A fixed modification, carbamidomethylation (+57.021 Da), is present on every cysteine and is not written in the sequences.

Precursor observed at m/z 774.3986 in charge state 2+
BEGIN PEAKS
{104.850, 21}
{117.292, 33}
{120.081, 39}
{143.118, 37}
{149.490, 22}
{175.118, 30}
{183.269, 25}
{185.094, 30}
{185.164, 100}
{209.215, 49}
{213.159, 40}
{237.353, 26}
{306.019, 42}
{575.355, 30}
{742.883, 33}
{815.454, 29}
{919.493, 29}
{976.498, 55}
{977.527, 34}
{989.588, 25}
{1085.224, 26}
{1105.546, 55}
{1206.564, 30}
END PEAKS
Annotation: 175.118 [y1] | 575.355 [y5] | 919.493 [y8] | 976.498 [y9] | 1105.546 [y10] | 213.159 [b2] | 185.164 [a2]
Best hit: VLETEGSQESTVIR (good, 90%)
PTMs: none
Molecular formula: C64H110N18O26
Theoretical neutral mass: 1546.7839 Da
Mass error: -0.8 ppm
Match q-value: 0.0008
Protein: Cingulin-like protein 1 (CGNL1, Q0VF96)
Organism: Homo sapiens
Neutral mass: 1546.783 Da

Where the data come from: Sample: Homo sapiens. Experimental condition: run type: fraction series; material: kidney cortex biopsy, pooled; fraction: gel slice 07. Proteolysis: trypsin. Spectra were acquired on Q Exactive HF.